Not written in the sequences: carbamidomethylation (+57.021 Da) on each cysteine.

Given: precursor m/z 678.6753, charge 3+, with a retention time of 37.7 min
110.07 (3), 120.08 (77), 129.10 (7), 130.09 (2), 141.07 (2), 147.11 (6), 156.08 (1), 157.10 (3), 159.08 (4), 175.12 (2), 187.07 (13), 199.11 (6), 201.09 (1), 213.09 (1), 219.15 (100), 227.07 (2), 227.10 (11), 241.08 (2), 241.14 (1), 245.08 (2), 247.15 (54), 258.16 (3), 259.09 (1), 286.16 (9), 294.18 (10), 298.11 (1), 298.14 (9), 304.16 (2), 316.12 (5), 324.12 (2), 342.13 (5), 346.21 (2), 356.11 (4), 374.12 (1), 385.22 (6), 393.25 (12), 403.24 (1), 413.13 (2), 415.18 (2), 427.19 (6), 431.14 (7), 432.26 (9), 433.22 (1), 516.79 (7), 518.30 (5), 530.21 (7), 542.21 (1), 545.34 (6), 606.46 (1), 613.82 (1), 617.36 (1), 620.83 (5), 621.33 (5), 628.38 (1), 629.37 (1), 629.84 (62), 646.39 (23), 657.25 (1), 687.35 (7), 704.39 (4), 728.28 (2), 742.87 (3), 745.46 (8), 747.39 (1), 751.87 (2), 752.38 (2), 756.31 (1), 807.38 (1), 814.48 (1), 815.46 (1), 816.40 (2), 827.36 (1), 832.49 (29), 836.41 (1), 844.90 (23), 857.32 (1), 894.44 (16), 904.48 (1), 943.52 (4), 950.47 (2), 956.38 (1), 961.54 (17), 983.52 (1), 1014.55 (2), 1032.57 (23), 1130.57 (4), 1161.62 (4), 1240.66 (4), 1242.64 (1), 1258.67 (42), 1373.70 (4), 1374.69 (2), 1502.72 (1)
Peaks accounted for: 432.26: y4, 545.34: y5 +L, 646.39: y6 +T, 745.46: y7 +V, 832.49: y8 +S, 961.54: y9 +E, 1032.57: y10 +A, 516.79: y10^2, 1161.62: y11 +E, 1258.67: y12 +P, 629.84: y12^2, 1373.70: y13 +D, 687.35: y13^2, 751.87: y14^2 +E, 816.40: y15^2 +E, 844.90: y16^2 +G, 894.44: y17^2 +V, 247.15: b2 +VF, 346.21: b3 +V, 403.24: b4 +G, 159.08: y2-H2O, 628.38: y6-H2O, 814.48: y8-H2O, 815.46: y8-NH3, 943.52: y9-H2O, 1240.66: y12-H2O, 620.83: y12-H2O^2, 742.87: y14-H2O^2, 385.22: b4-H2O, 219.15: a2, 129.10: int(VG-CO), 157.10: int(VG), 187.07: int(GE), 199.11: int(PE-CO), 201.09: int(EA), 213.09: int(DP), 227.07: int(ED-H2O), 227.10: int(PE), 241.08: int(EE-H2O), 245.08: int(ED), 259.09: int(EE), 298.14: int(PEA), 304.16: int(FVG), 316.12: int(GEE), 324.12: int(EDP-H2O), 342.13: int(EDP), 356.11: int(EED-H2O), 374.12: int(EED), 415.18: int(VGEE), 427.19: int(PEAE), 431.14: int(GEED), 120.08: F immonium, 621.33: y12-H2O^2 isotope, 752.38: y14^2 isotope
Interpretation: VFVGEEDPEAESVTLRVTG, 99%
Modifications: none | Calculated mass: 2032.9953 Da | Error: +4.3 ppm | Bonds covered: 14 of 18 | Protein match: Fermitin family homolog 3 (FERMT3, Q86UX7) | Protein positions: 20-38 | Precursor neutral mass: 2033.004 Da

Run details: This sample is of Homo sapiens origin. Fragmentation type: HCD.